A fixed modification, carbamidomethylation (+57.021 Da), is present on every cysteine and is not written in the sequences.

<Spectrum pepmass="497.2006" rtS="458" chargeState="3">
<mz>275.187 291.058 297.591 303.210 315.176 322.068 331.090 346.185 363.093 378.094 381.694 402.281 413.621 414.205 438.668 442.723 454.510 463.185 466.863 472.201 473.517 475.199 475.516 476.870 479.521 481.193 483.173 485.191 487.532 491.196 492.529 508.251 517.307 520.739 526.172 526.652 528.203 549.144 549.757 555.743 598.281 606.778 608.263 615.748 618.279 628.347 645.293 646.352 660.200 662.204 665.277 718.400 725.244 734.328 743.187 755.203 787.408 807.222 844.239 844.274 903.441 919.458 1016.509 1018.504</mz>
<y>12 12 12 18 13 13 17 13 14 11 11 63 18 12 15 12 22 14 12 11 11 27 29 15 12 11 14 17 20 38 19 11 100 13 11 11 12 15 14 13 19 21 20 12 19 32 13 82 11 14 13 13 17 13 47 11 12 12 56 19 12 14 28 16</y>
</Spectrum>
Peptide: CDSSPDSAEDVRK plus an aluminium ion in place of three protons (+23.958 Da), site not determined
Chance of being right: 0.90
Observed mass: 1488.580 Da
Peak annotations: 303.21: y2 +RK, 402.28: y3 +V, 517.31: y4 +D, 646.35: y5 +E, 472.20: y8^2 +D(al)SA, 520.74: y9^2 +P, 665.28: y12^2 +DSS, 363.09: b3 +CDS, 844.24: b8, 628.35: y5-18, 787.41: y7-17, 555.74: y10-17^2, 755.20: b7-18, 491.20: precursor-18^3

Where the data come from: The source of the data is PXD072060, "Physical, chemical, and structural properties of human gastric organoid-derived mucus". The study covers Homo sapiens and Sus scrofa domesticus. Sample conditions: material: bioengineered gastric mucus (organoid air-liquid interface monolayer); strain: gastric organoid. Protease for the digest: trypsin. Spectra from Bruker Daltonics timsTOF series.